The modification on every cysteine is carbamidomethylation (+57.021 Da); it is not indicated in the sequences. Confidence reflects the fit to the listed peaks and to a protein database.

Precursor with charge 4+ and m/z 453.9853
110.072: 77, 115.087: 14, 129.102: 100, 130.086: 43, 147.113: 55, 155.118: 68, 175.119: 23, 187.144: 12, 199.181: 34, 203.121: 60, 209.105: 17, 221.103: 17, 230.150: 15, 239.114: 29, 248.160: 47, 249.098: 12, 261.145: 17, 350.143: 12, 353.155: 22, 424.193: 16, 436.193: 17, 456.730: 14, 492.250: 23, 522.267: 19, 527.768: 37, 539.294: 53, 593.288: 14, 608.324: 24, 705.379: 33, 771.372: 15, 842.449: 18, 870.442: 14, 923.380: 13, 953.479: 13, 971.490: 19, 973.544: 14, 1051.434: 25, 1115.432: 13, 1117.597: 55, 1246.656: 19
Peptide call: SQHTIEGSTRPNASVTK (very likely, 90%)
Modifications: none
Formula: C74H125N25O28
Calculated mass: 1811.9126 Da
Precursor mass error: -0.3 ppm
Bonds covered: 5 of 16
Precursor neutral mass: 1811.912 Da
Residues whose order the peaks leave open: S1-H3, T4-E6, G7-S8, T9-V15
Peaks accounted for: imm. H at 110.072 | y1-H2O at 129.102 | y1-NH3 at 130.086 | y1 at 147.113 | y2-H2O at 230.150 | y2 at 248.160 | b3 at 353.155 | b4-H2O at 436.193 | y9 at 973.544 | y11 at 1117.597

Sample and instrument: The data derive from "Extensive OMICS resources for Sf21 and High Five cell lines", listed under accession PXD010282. Species in the dataset: Spodoptera frugiperda and Trichoplusia ni. Sample details: strain: Sf21; material: cells; extract: tryptic peptides, high pH reversed-phase prefractionated; method: MaxQuant Andromeda peak list, HCD FTMS. Digestion of the proteins employed trypsin. Charge deconvolution was applied to those fragments whose charge was readable.